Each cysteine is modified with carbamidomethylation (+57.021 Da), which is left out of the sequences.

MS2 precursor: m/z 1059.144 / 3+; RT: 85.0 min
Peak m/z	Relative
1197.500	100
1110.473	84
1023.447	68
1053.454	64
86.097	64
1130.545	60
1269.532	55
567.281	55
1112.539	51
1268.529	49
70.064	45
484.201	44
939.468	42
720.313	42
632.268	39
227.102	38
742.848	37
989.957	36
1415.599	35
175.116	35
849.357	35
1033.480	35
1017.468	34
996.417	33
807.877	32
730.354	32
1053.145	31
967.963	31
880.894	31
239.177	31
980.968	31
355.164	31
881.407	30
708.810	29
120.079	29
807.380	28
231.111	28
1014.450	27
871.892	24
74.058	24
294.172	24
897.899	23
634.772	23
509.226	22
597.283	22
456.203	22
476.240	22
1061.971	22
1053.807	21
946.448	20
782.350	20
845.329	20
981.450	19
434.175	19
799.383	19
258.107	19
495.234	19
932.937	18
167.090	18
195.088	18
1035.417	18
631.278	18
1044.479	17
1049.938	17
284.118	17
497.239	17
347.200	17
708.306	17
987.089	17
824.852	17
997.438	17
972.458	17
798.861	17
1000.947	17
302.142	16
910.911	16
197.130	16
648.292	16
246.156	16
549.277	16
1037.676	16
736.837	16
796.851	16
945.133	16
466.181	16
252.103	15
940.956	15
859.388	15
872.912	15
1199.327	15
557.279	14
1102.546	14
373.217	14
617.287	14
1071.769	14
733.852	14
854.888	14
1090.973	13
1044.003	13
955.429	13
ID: GHTVTAYEGTLPEGAEFFASGGFEDEETAR
Chance of being right: 99%
Modified residues: none
Formula: C139H199N35O51
Monoisotopic mass: 3174.4054 Da
Explained intensity: 61%
Bond coverage: 20 of 29
Protein match: Halocyanin (hcpH, I3R3R2)
Taxon: Haloferax mediterranei
Measured neutral mass: 3174.410 Da
Peak assignments:
mz,ion
70.06,imm(P)
86.10,imm(L/I)
120.08,imm(F)
167.09,a(2)
175.12,y(1)
195.09,b(2)
227.10,int. PE
246.16,y(2)
258.11,int. EGA
347.20,y(3)
476.24,y(4)
484.20,int. PEGAE
509.23,b(10)++
549.28,b(6)-H2O
567.28,b(6)
634.77,y(12)++
708.31,y(13)++
708.81,y(13)++ M+1
720.31,y(6)
730.35,b(7)
733.85,b(15)-H2O++
742.85,b(15)++
807.38,b(16)++
807.88,b(16)++ M+1
849.36,y(7)
859.39,b(8)
871.89,b(17)-H2O++
880.89,b(17)++
980.97,b(19)-H2O++
989.96,b(19)++
996.42,y(8)
1014.45,y(19)-H2O++
1017.47,b(10)
1023.45,y(19)++
1033.48,b(20)++
1053.15,precursor-H2O+++
1053.45,y(9)
1061.97,b(21)++
1102.55,a(11)
1110.47,y(10)
1112.54,b(11)-H2O
1130.55,b(11)
1197.50,y(11)
1268.53,y(12)
1269.53,y(12) M+1
1415.60,y(13)

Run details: The sample was prepared from Haloferax mediterranei ATCC 33500. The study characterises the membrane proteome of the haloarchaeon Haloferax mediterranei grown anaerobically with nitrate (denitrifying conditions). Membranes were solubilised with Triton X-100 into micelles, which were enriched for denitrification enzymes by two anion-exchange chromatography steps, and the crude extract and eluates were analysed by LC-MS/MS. Membrane pellet solubilised with Triton X-100, enriched by DEAE-Sepharose then Q-Sepharose; TCA precipitation, reduction, alkylation, trypsin in-solution digestion, C18 desalting; Agilent 1290 LC with AdvanceBio peptide mapping column, 6550 QTOF, positive ESI, Auto MS/MS top 20. Experimental condition: strain: R-4 (ATCC 33500); material: membrane fraction (detergent micelles); genotype: wild type; treatment: anaerobic with 50 mM nitrate (denitrifying); time: 6 days anaerobic incubation; medium: 20% salt water with 0.5% yeast extract; extract: Triton X-100 solubilised membrane proteins; method: reversed-phase peptide LC, positive ESI QTOF, Auto MS/MS. Peptides were generated by digestion with trypsin. Fragmentation | CID.